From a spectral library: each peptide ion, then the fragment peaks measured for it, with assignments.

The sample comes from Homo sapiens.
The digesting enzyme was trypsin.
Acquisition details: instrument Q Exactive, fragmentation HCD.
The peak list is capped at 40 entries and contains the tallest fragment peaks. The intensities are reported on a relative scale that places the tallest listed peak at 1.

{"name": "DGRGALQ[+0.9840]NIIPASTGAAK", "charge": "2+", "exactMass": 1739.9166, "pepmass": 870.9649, "mz": [110.071,115.503,129.102,130.086,147.112,218.150,256.128,289.187,306.155,324.166,346.208,396.187,447.255,463.737,485.234,534.287,556.271,684.365,699.341,702.375,785.326,813.377,813.447,815.459,861.961,898.471,924.525,926.467,1011.555,1039.549,1042.586,1207.641,1294.671,1318.683,1395.722,1452.744,1495.788,1523.777,1566.813,1594.818], "intensity": [0.049,0.038,0.131,0.063,0.126,0.150,0.042,0.049,0.035,0.080,0.102,0.036,0.080,0.040,0.064,0.098,0.062,0.051,0.053,0.760,0.049,0.051,0.242,0.092,0.116,0.066,0.055,0.237,0.265,1.000,0.038,0.085,0.064,0.064,0.043,0.046,0.050,0.120,0.041,0.099], "label": ["","","y(1)-H2O","y(1)-NH3","y(1)","y(2)","int(PAS)","y(3)","","","y(4)","","y(5)","b(9)++","int(PASTGA)","y(6)","","y(8)-H2O","b(7)","y(8)","","b(8)","y(17)++","y(9)","precursor-H2O++","a(9)","","b(9)","a(10)","b(10)","y(11)","b(12)","b(13)","","b(14)","b(15)","a(16)","b(16)","a(17)","b(17)"]}
Certainty: 95%

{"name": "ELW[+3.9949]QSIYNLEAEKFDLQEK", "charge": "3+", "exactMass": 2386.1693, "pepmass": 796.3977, "mz": [120.044,129.102,136.076,146.060,147.113,163.086,173.128,174.055,191.081,197.128,215.139,225.123,242.150,243.134,258.145,276.155,278.113,284.103,319.140,391.197,415.196,433.207,517.297,632.324,675.350,732.371,779.392,813.902,870.445,907.487,913.960,968.984,969.480,977.989,1036.528,1107.566,1236.609,1349.694,1463.738,1626.802], "intensity": [0.271,0.212,0.583,0.328,0.145,0.375,0.154,0.641,0.681,0.526,1.000,0.429,0.223,0.238,0.174,0.230,0.310,0.240,0.152,0.175,0.153,0.164,0.386,0.206,0.165,0.276,0.400,0.667,0.258,0.284,0.598,0.163,0.366,0.205,0.245,0.511,0.544,0.228,0.241,0.184], "label": ["","y(1)-H2O","imm Y","","y(1)","","","","","","a(2)","b(2)-H2O","int(LQ)","b(2)","y(2)-H2O","y(2)","int(YN)","","int(W[+3.9949]Q)","int(IYN)","b(3)-H2O","b(3)","y(4)","y(5)","y(11)++","y(12)++","y(6)","y(13)++","y(14)++","y(7)","y(15)++","y(16)-H2O++","y(16)-NH3++","y(16)++","y(8)","y(9)","y(10)","y(11)","y(12)","y(13)"]}
Certainty: 90%

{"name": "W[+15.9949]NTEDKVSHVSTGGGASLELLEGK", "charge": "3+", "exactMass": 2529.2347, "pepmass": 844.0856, "mz": [110.072,129.102,147.113,157.076,175.087,175.119,185.071,204.134,272.103,299.113,300.097,303.877,315.165,317.124,333.176,446.261,548.246,557.251,559.345,592.789,597.780,606.785,650.301,832.076,834.932,835.434,838.080,838.414,888.503,896.446,957.469,986.450,992.517,1073.582,1107.561,1130.603,1164.584,1231.654,1318.681,1417.754], "intensity": [0.326,0.620,0.329,0.332,0.631,0.378,0.405,0.431,0.242,0.313,0.201,0.213,0.319,0.438,0.266,0.258,0.240,0.447,0.247,0.273,0.253,0.369,0.253,0.193,0.216,0.365,0.291,0.623,0.254,0.222,0.196,0.325,0.199,0.245,0.486,0.588,0.284,0.413,1.000,0.238], "label": ["imm H","y(1)-H2O","y(1)","","a(1)","","","y(2)","","b(2)-H2O","b(2)-NH3","","y(3)-H2O","b(2)","y(3)","y(4)","b(9)-H2O++","b(9)++","y(5)","","b(10)-H2O++","b(10)++","b(11)++","","","","precursor-H2O+++","precursor-NH3+++","y(8)","","","b(19)++","y(20)++","y(11)","y(22)++","y(12)","y(23)++","y(13)","y(14)","y(15)"]}
Certainty: 90%